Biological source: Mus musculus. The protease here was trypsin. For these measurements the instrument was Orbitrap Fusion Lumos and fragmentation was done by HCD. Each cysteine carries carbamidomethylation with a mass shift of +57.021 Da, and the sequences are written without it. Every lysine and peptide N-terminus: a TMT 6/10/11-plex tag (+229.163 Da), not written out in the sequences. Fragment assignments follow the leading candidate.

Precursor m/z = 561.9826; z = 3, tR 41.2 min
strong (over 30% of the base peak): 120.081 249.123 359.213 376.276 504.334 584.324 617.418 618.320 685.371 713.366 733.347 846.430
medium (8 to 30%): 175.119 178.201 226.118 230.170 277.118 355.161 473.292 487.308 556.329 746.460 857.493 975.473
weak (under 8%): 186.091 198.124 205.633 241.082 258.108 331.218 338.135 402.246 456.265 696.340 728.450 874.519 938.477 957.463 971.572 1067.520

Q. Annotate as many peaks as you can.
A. 198.12 int PQ-CO, 226.12 int PQ, 230.17 cleaved tag, 258.11 int QE, 331.22 a1+, 355.16 int PQE, 359.21 b1+, 376.28 y1+, 456.27 b2+, 487.31 y2-NH3+, 504.33 y2+, 556.33 a3+, 584.32 b3+, 617.42 y3+, 685.37 a4+, 696.34 b4-NH3+, 713.37 b4+, 728.45 y4-H2O+, 746.46 y4+, 857.49 y5-NH3+, 874.52 y5+, 938.48 b6+, 971.57 y6+, 1067.52 b7+

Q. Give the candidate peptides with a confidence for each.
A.
#1 EPQEPQELQK	high

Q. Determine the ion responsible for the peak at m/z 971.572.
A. m/z 971.572 is labelled y6+, which refers to the last 6 residues (PQELQK), charge 1+.